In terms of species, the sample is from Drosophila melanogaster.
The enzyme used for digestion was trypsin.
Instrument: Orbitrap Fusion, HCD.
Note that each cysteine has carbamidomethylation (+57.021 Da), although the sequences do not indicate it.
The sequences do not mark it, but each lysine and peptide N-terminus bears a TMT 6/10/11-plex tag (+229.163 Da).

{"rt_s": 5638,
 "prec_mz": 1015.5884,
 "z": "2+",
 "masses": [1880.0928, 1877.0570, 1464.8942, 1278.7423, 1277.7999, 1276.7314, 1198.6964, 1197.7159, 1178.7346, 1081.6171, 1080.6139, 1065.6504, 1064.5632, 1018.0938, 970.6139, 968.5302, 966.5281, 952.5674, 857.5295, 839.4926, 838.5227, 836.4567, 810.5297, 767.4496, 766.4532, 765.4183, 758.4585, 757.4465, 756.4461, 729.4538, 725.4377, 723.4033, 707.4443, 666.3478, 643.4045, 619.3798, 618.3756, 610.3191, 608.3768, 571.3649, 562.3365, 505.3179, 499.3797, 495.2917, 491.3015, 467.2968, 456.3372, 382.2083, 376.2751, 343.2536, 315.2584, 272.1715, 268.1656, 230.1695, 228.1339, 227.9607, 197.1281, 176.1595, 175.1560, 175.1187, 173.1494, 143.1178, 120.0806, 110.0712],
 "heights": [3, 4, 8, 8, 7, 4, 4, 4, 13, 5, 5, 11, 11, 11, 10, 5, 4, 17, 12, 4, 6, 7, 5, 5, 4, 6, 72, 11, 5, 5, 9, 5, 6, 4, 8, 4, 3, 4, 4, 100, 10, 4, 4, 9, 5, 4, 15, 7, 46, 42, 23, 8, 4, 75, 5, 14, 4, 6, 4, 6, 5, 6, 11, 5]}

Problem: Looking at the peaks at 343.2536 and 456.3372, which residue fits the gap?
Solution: Difference 113.0836, in line with leucine or isoleucine (L/I) (residue mass 113.0841).

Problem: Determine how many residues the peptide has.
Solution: Its length is 15 residues.

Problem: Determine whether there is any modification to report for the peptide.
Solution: The answer is no.

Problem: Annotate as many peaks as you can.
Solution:
571.3649	b3
230.1695	cleaved tag
376.2751	y1
343.2536	b1
315.2584	a1
952.5674	b7
456.3372	b2
120.0806	imm F
1065.6504	b8
382.2083	internal ANPV
756.4461	b5
618.3756	y4

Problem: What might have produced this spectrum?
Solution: ILDANPVLEAFGNAK (very strong)